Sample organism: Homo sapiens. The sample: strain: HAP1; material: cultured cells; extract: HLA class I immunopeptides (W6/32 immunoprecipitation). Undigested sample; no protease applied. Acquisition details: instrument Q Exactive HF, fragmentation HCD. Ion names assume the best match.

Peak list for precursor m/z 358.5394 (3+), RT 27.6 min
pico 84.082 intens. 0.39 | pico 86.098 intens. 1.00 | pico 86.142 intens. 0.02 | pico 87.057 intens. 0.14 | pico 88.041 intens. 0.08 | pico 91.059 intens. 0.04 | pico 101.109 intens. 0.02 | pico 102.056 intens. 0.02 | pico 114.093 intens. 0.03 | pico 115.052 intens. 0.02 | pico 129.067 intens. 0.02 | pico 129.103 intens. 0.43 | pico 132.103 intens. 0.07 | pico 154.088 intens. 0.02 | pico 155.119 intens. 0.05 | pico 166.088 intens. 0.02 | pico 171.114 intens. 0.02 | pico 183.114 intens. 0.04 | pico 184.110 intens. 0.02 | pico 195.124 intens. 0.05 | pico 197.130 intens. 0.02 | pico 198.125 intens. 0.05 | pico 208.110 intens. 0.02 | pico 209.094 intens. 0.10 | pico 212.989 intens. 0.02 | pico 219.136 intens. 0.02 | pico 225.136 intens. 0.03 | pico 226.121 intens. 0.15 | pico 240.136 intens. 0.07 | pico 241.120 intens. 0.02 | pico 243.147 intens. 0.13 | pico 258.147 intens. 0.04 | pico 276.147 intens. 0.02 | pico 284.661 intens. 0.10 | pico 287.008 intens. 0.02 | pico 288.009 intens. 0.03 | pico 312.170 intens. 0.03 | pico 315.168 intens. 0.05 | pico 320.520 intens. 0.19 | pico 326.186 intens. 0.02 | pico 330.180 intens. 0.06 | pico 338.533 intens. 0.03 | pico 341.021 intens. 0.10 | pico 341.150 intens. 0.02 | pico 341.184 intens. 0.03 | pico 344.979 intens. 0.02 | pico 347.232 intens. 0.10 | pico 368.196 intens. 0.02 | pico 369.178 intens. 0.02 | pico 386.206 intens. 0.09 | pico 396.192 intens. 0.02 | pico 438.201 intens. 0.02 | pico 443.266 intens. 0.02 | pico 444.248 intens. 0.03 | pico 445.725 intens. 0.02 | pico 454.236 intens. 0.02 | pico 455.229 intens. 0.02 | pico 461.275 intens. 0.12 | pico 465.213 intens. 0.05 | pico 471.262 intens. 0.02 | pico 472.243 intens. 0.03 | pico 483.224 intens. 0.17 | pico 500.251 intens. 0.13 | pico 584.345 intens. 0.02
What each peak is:
132.103 → y1 +L
219.136 → y2 +S
347.232 → y3 +K
461.275 → y4 +N
258.147 → b2 +KE
315.168 → b3 +G
386.206 → b4 +A
500.251 → b5 +N
114.093 → y1-18
443.266 → y4-18
444.248 → y4-17
240.136 → b2-18
241.120 → b2-17
368.196 → b4-18
369.178 → b4-17
483.224 → b5-17
101.109 → a1
129.067 → GA internal
243.147 → NK internal
312.170 → NKS-18 internal
330.180 → NKS internal
84.082 → K-17 immonium
86.098 → L/I immonium
87.057 → N immonium
102.056 → E immonium
Top candidate: KEGANINKSL
ID confidence: firm
Molecular formula: C45H80N14O16
Theoretical neutral mass: 1072.5877 Da
Backbone bonds with an ion: 8 of 9
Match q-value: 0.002
Precursor neutral mass: 1072.596 Da